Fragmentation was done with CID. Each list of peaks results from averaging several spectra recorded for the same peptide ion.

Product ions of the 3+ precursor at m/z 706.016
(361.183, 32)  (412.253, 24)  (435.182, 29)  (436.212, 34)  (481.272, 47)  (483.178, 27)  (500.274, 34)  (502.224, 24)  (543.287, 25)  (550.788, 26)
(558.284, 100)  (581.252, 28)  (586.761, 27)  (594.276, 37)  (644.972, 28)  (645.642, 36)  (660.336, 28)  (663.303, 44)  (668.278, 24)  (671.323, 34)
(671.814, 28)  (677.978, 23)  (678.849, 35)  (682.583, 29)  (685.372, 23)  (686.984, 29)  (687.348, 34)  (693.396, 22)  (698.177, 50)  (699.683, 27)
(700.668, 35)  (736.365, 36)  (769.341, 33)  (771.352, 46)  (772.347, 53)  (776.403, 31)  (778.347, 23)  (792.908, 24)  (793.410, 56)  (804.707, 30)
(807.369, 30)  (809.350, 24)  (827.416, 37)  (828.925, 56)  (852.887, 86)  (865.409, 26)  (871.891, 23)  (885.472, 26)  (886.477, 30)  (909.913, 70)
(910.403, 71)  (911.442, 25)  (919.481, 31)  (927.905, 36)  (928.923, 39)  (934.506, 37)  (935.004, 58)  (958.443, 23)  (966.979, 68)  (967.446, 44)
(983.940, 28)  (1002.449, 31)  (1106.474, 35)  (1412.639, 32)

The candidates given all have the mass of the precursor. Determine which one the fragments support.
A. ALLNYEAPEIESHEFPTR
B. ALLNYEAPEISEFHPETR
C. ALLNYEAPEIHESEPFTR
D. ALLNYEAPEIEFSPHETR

C - ALLNYEAPEIHESEPFTR. Count the b and y ions that match: 8 for A, 8 for B, 10 for C and 8 for D.

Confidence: secure, 99%
Annotation: 412.253: b4, 483.178: int. HESE, 558.284: y9^2+, 671.323: y11^2+, 671.814: y11^2+ isotope, 687.348: b6-NH3, 736.365: y6, 771.352: y13^2+, 852.887: y14^2+, 865.409: y7, 909.913: y15^2+, 910.403: y15^2+ isotope, 1002.449: y8, 1412.639: y12